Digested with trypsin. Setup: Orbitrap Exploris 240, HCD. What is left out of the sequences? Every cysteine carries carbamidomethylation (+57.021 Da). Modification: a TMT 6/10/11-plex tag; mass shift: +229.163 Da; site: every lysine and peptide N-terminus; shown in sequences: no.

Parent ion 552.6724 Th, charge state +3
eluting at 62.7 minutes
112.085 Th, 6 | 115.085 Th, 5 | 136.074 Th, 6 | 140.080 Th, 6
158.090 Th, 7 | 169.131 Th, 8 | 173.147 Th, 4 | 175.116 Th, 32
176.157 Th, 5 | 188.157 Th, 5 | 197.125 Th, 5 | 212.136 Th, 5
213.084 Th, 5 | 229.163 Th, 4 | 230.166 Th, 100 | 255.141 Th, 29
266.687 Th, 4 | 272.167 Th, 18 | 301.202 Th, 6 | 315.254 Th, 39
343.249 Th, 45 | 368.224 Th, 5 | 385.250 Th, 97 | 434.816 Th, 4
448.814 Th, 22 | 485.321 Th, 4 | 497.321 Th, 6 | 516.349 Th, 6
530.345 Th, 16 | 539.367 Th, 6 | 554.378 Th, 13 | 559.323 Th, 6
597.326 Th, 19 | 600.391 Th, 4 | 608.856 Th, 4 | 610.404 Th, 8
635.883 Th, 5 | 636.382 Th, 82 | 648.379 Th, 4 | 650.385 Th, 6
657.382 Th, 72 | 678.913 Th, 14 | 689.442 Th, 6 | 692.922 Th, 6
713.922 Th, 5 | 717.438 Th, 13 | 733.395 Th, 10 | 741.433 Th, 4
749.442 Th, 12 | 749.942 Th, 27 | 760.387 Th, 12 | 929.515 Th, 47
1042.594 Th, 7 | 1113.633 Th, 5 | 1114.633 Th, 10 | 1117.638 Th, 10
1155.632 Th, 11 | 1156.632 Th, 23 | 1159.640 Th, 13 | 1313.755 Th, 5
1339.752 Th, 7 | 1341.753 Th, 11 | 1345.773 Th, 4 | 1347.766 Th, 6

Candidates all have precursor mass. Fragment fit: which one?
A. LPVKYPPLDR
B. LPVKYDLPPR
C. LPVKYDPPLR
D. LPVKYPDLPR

LPVKYPDLPR, candidate D. A count of matched b and y ions gives 12 for A, 14 for B, 14 for C and 16 for D.

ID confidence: 0.99
Annotated peaks: 112.09 (immonium R-NH3), 136.07 (immonium Y), 158.09 (y1-NH3), 169.13 (internal PV-CO), 175.12 (y1), 197.13 (internal PV), 213.08 (internal PD), 230.17 (tag ion), 255.14 (y2-NH3), 272.17 (y2), 315.25 (a1), 343.25 (b1), 368.22 (y3-NH3), 385.25 (y3), 448.81 (b4++), 530.35 (b5++), 539.37 (b3), 554.38 (internal PVK), 559.32 (y7++), 597.33 (y5), 608.86 (y8++), 636.38 (b7++), 648.38 (y9-H2O++), 657.38 (y9++), 692.92 (b8++), 717.44 (internal PVKY), 733.40 (internal KYPD), 760.39 (y6), 929.52 (internal PVKYPD), 1117.64 (y7), 1313.76 (y9)